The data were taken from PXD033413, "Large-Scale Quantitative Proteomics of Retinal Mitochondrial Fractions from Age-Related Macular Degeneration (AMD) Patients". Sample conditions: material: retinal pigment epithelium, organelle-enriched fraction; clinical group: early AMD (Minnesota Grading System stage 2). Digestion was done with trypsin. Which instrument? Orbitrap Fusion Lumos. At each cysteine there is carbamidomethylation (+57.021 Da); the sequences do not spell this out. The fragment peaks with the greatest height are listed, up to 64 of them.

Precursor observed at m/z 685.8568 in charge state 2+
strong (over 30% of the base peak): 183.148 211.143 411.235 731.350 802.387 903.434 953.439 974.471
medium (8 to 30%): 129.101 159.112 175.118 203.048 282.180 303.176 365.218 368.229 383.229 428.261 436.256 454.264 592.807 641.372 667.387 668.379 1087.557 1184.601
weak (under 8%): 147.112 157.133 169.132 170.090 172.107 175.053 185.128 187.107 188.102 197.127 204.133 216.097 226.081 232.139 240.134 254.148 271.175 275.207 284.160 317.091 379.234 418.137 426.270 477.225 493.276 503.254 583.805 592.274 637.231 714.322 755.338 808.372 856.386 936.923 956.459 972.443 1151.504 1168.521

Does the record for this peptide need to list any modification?
None to report.

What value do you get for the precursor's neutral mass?
Neutral mass: 1369.699 Da; formula: (m/z − 1.00728) × 2.

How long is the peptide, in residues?
Residue count: 13.

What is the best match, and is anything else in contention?
1. SVPLATAPMAEQR, probability 0.99

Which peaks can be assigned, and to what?
157.133 [int(LA-CO)], 159.112 [a2], 169.132 [int(VP-CO)], 175.118 [y1], 183.148 [int(PL-CO)], 185.128 [int(LA)], 187.107 [b2], 197.127 [int(VP)], 211.143 [int(PL)], 282.180 [int(PLA)], 284.160 [b3], 303.176 [y2], 379.234 [b4-H2O], 383.229 [int(PLAT)], 454.264 [int(PLATA)], 503.254 [y4], 583.805 [y11-H2O 2+], 592.807 [y11 2+], 714.322 [y6-NH3], 731.350 [y6], 802.387 [y7], 903.434 [y8], 956.459 [y9-H2O], 974.471 [y9], 1087.557 [y10], 1184.601 [y11]

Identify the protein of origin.
Coatomer subunit gamma-1 (COPG1, Q9Y678), residues 578 to 590.

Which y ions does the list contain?
y1, y2, y4, y6, y7, y8, y9, y10 and y11.

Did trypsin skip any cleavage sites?
Count: 0.